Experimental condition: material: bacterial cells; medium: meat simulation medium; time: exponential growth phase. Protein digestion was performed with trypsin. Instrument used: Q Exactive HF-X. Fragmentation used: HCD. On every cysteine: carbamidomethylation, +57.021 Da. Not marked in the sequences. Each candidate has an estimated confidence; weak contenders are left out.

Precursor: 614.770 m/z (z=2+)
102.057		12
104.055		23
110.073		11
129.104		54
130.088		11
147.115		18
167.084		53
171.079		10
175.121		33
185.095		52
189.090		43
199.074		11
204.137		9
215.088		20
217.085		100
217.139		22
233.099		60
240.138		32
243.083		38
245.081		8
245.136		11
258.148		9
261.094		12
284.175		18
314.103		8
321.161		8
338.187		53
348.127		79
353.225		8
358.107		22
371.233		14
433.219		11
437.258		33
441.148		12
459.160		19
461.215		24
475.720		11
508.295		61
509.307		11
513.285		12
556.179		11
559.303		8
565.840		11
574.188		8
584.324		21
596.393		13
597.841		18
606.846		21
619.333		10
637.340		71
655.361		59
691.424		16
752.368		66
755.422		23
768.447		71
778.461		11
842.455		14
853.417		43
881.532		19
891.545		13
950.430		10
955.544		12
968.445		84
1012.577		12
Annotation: y1 (175.121), y2 (338.187), y3 (437.258), y4 (508.295), y5 (637.340), y6 (752.368), y7 (853.417), y8 (968.445), b2 (261.094), y2-NH3 (321.161), y5-H2O (619.333), y8-H2O (950.430), y8-H2O^2 (475.720), b2-H2O (243.083), b4-H2O (459.160), b5-H2O (574.188), a1 (102.057), a2 (233.099), a3 (348.127), DE internal (245.081), M immonium (104.055)
Match: EMDTDEAVYR - 99%
Formula: C50H77N13O21S
Intensity explained: 44%
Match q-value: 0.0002
Species: Carnobacterium divergens
Order taken from the database: E1-M2
Further peaks fit a co-eluting peptide: SEMIIAATQHK (2+), giving y1 (147.115), b2 (217.085), y2 (284.175), b4 (461.215), y4 (513.285), y5 (584.324), y6 (655.361), y7 (768.447), y8 (881.532), y9 (1012.577)